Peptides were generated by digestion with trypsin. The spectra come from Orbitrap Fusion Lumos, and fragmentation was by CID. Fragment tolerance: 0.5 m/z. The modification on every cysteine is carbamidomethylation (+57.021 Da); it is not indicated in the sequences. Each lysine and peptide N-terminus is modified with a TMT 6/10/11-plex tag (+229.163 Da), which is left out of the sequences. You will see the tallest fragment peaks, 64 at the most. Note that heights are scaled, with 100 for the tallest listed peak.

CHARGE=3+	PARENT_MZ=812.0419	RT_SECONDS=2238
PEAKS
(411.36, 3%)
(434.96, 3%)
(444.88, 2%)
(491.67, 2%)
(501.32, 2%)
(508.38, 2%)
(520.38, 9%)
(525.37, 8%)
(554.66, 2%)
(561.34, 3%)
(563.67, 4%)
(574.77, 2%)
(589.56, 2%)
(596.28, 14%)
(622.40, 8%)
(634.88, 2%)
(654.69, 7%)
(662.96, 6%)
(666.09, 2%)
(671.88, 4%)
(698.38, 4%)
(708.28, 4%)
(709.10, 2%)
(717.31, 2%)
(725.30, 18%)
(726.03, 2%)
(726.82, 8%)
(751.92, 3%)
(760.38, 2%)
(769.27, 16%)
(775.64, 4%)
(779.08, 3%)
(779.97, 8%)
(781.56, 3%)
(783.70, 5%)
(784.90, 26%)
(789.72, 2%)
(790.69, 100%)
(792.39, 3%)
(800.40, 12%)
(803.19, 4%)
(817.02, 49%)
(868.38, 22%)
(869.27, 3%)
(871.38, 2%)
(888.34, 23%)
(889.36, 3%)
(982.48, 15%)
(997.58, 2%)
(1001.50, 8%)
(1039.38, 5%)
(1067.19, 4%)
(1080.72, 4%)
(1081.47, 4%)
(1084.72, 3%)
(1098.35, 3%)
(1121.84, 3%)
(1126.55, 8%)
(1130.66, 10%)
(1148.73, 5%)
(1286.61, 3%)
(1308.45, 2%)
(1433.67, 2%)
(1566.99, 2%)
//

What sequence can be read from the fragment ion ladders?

Neutral precursor mass: 2433.104 Da, from m/z 812.0419 at charge 3+.

y ions read from the C-terminal end; the starting point is water plus a proton (19.018):
y(n) 411.36: +392.34 = a stretch of undetermined residues
y(n) 525.37: +114.01 = N
y(n) 596.28: +70.91 = A
y(n) 725.30: +129.02 = E
y(n) 888.34: +163.04 = Y
y(n) 1001.50: +113.16 = L/I
y(n) 1308.45: +306.95 = tentatively C(+57.02) + F, or C(+57.02) + M(+15.99), order unknown
Subtract the last y ion from the whole peptide (MH+): 1125.66 = a stretch of undetermined residues

Take a proton (1.007) as the start and read the b series from the N-terminus:
b(n) 622.40: +621.39 = a stretch of undetermined residues
b(n) 769.27: +146.87 = F
b(n) 868.38: +99.11 = V
b(n) 982.48: +114.10 = N
b(n) 1039.38: +56.90 = G
b(n) 1126.55: +87.17 = S
b(n) 1286.61: +160.06 = C(+57.02)
b(n) 1433.67: +147.06 = a gap consistent with F, or M(+15.99)

These singly charged ions give only part of the sequence: (621.39 Da)FVNGSC(147.06 Da)LYEAN(392.34 Da). Mass does not tell L from I, so L stands for either.

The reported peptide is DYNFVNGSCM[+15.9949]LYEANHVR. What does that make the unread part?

- [+229.1629]-DYN: calculated 621.296, observed 621.39
- M[+15.9949]: calculated 147.035, observed 147.06
- HVR: calculated 392.228, observed 392.34
Its calculated mass is 2433.104 Da, and the precursor gives 2433.104.

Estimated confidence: very strong, 99%
Matched peaks: 411.36 (y3); 444.88 (y7++); 501.32 (y8++); 520.38 (b7++); 525.37 (y4); 596.28 (y5); 622.40 (b3); 634.88 (b9-H2O++); 654.69 (y10++); 698.38 (y11++); 717.31 (b10++); 725.30 (y6); 726.82 (y12++); 769.27 (b4); 868.38 (b5); 869.27 (b5 13C); 871.38 (y7-NH3); 888.34 (y7); 889.36 (y7 13C); 982.48 (b6); 1001.50 (y8); 1039.38 (b7); 1126.55 (b8); 1130.66 (b17++); 1286.61 (b9); 1308.45 (y10); 1433.67 (b10)